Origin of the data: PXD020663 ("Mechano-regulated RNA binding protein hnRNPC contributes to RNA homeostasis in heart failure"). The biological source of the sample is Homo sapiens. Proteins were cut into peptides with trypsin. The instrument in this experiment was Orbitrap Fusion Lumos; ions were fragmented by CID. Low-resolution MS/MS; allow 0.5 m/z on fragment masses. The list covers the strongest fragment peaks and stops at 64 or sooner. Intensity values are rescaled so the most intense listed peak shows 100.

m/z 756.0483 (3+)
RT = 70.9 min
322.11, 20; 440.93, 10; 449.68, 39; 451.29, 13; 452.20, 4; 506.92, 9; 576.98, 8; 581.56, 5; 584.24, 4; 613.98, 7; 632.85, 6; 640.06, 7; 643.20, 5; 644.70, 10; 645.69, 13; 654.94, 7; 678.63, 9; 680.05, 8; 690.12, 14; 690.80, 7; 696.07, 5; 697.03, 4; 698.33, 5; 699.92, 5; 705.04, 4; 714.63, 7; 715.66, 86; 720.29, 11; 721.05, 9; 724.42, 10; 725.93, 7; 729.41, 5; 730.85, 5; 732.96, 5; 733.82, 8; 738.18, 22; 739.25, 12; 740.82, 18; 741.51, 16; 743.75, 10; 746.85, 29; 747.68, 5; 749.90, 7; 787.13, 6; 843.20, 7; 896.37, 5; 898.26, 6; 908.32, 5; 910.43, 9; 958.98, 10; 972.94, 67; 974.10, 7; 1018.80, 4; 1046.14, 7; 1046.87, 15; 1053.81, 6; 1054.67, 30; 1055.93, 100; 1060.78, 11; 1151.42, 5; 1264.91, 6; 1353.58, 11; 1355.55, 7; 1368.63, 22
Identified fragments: 322.11 [y(2)], 451.29 [y(3)], 898.26 [y(6)], 449.68 [y(6)^2+], 678.63 [y(10)^2+], 743.75 [y(11)^2+], 910.43 [b(5)], 1368.63 [b(9)], 972.94 [b(13)^2+], 1046.87 [b(14)^2+]
Top candidate: (tmtpro)-FEVTELTEDQRYEFR
Assignment confidence: very high
Modified residues: a TMTpro tag on the N-terminus | Mass error: -0.3 ppm | Backbone bonds with an ion: 6 of 14 | Protein's organism: Homo sapiens | Measured neutral mass: 2265.123 Da | Peptide ends: one end was not made by the enzyme